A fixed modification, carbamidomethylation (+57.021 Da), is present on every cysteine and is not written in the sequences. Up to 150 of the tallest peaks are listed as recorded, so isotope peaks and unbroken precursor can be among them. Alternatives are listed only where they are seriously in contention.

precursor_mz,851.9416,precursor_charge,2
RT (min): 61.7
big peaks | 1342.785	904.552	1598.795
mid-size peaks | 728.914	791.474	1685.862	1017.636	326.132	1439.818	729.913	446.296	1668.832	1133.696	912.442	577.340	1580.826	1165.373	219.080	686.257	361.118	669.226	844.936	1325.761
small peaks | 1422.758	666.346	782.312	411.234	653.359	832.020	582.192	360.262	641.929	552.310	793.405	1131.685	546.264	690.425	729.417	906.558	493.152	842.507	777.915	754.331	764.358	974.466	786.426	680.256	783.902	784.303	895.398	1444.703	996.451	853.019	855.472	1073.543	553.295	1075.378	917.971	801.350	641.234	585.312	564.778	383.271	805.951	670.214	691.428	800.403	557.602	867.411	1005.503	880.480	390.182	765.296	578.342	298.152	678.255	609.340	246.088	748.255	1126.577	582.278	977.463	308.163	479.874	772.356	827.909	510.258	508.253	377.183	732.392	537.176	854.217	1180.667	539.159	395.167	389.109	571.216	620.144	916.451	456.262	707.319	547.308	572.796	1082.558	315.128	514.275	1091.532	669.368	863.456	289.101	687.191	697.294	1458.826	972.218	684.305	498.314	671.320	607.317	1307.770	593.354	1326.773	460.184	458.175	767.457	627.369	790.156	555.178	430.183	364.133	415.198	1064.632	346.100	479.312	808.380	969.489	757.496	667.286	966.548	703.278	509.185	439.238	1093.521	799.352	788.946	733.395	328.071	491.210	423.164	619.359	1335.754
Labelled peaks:
* 446.296 = y4+
* 577.340 = y5+ +M
* 690.425 = y6+ +L
* 791.474 = y7+ +T
* 904.552 = y8+ +I
* 1017.636 = y9+ +I
* 1131.685 = y10+ +N
* 1342.785 = y12+ +PN
* 728.914 = y13++ +N
* 361.118 = b3+ +DMN
* 458.175 = b4+ +P
* 686.257 = b6+ +NN
* 799.352 = b7+ +I
* 912.442 = b8+ +I
* 1126.577 = b10+ +TL
* 1325.761 = y12-NH3+
* 1439.818 = y13-NH3+
* 669.226 = b6-NH3+
* 782.312 = b7-NH3+
* 895.398 = b8-NH3+
* 996.451 = b9-NH3+
* 219.080 = a2+
* 578.342 = y5+ M+1
* 691.428 = y6+ M+1
* 729.417 = y13++ M+1
* 1326.773 = y12-NH3+ M+1
Ranked matches:
- DMNPNNIITLMSVLK 99%
Modifications: none; Chemical formula: C73H127N19O23S2; Monoisotopic mass: 1701.8794 Da; Taxon: Flavobacterium johnsoniae; Stretches of unproven order: D1-M2, S12-K15

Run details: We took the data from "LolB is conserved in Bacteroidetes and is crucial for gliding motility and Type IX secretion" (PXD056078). Source organism: Flavobacterium johnsoniae. Proteins were digested with trypsin. The experiment used timsTOF Pro as its mass spectrometer.